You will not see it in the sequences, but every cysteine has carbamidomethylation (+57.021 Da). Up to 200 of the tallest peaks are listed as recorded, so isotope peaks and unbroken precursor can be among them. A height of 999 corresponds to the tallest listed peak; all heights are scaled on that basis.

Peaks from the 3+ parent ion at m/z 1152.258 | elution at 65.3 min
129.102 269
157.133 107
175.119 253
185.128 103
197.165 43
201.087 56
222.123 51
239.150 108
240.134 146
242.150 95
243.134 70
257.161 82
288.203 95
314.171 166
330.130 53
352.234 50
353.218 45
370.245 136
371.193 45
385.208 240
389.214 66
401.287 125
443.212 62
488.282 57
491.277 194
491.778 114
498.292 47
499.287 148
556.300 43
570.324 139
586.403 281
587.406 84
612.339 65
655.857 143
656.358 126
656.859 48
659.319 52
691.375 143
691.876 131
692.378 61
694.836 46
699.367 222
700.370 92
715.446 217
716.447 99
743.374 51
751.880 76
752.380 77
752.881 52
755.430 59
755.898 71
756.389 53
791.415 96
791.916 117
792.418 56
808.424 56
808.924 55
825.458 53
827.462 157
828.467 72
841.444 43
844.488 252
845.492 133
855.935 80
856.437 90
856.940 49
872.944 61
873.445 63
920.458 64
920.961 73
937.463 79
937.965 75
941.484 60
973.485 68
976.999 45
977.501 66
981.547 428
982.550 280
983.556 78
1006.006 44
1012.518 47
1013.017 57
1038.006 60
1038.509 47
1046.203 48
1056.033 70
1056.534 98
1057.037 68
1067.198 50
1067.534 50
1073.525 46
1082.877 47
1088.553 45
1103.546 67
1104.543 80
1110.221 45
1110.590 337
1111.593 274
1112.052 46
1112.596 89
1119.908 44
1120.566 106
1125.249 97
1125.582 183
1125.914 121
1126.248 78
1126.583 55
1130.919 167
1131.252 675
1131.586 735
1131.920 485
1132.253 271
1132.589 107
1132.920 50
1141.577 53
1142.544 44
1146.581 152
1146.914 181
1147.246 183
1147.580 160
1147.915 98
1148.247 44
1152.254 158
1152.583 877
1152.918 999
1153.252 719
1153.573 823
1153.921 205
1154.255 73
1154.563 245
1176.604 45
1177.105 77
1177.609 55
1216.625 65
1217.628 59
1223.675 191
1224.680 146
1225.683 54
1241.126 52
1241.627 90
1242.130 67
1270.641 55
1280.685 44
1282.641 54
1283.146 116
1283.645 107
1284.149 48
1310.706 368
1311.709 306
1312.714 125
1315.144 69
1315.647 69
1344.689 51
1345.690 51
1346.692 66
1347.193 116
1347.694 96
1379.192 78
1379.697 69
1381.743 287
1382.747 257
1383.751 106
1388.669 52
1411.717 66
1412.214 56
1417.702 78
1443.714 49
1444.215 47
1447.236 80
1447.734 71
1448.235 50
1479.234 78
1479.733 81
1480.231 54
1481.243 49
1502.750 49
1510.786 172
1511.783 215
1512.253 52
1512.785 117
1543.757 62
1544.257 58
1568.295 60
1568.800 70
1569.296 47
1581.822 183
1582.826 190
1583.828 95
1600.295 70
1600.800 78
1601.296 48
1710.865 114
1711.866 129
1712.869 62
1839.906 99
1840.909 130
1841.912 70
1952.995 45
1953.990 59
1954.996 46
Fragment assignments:
y1 +R: 175.119
y2 +L: 288.203
y3 +I: 401.287
y5 +GK: 586.403
y6 +E: 715.446
y7 +E: 844.488
y8 +H: 981.547
y8 2+: 491.277
y9 +E: 1110.590
y10 +L: 1223.675
y10 2+: 612.339
y11 +S: 1310.706
y11 2+: 655.857
y12 +A: 1381.743
y12 2+: 691.375
y13 +E: 1510.786
y13 2+: 755.898
y14 +A: 1581.822
y14 2+: 791.415
y15 +E: 1710.865
y15 2+: 855.935
y16 +E: 1839.906
y16 2+: 920.458
y17 +L: 1952.995
y17 2+: 976.999
y18 2+ +A: 1012.518
y19 2+ +S: 1056.033
y21 2+ +LQ: 1176.604
y22 2+ +E: 1241.126
b2 +KQ: 257.161
b3 +L: 370.245
b4 +E: 499.287
b5 +A: 570.324
b6 +E: 699.367
b7 +K: 827.462
b9 +M(ox)E: 1103.546
b10 +L: 1216.625
b11 +Q: 1344.689
b13 +SA: 1502.750
b13 2+: 751.880
b14 2+ +L: 808.424
b15 2+ +E: 872.944
b16 2+ +E: 937.463
b2-H2O: 239.150
b2-NH3: 240.134
b3-H2O: 352.234
b3-NH3: 353.218
b11-CH4SO: 1280.685
precursor-CH4SO 3+: 1130.919
precursor-NH3 3+: 1146.581
precursor 3+: 1152.254
int AL-CO: 157.133
int AL: 185.128
int EA: 201.087
int QL: 242.150
int LE: 243.134
int LEA: 314.171
int EAE: 330.130
int QLE: 371.193
int LEAE: 443.212
y8 2+ M+1: 491.778
y5 M+1: 587.406
y11 2+ M+1: 656.358
y11 2+ M+2: 656.859
y12 2+ M+1: 691.876
y12 2+ M+2: 692.378
b6 M+1: 700.370
y6 M+1: 716.447
b13 2+ M+1: 752.380
b13 2+ M+2: 752.881
y14 2+ M+1: 791.916
y14 2+ M+2: 792.418
b14 2+ M+1: 808.924
b7 M+1: 828.467
y7 M+1: 845.492
y15 2+ M+1: 856.437
y15 2+ M+2: 856.940
b15 2+ M+1: 873.445
y16 2+ M+1: 920.961
b16 2+ M+1: 937.965
y17 2+ M+1: 977.501
y8 M+1: 982.550
y8 M+2: 983.556
y18 2+ M+1: 1013.017
y19 2+ M+1: 1056.534
y19 2+ M+2: 1057.037
b9 M+1: 1104.543
y9 M+1: 1111.593
y9 M+2: 1112.596
precursor-NH3 3+ M+1: 1146.914
precursor-NH3 3+ M+2: 1147.246
precursor-NH3 3+ M+3: 1147.580
y21 2+ M+1: 1177.105
y21 2+ M+2: 1177.609
b10 M+1: 1217.628
y10 M+1: 1224.680
y10 M+2: 1225.683
y22 2+ M+1: 1241.627
y22 2+ M+2: 1242.130
y11 M+1: 1311.709
y11 M+2: 1312.714
b11 M+1: 1345.690
b11 M+2: 1346.692
b11 M+3: 1347.694
y12 M+1: 1382.747
y12 M+2: 1383.751
y13 M+1: 1511.783
y13 M+2: 1512.785
y14 M+1: 1582.826
y14 M+2: 1583.828
y15 M+1: 1711.866
y15 M+2: 1712.869
y16 M+1: 1840.909
y16 M+2: 1841.912
y17 M+1: 1953.990
y17 M+2: 1954.996
Candidate: KQLEAEKM(ox)ELQSALEEAEASLEHEEGKILR 99%
Backbone bonds with an ion: 27 of 29; Species: Homo sapiens; Residues the ladder does not order: K1-Q2, G26-K27

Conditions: Organism: Homo sapiens. The sample: clinical group: histologically normal; time: fetal; material: heart; extract: basic reversed-phase peptide fractionation; method: basic reversed-phase fractionation, LTQ Orbitrap Elite; fraction: 25. The peptides come from proteins digested with trypsin. Dissociation method: HCD.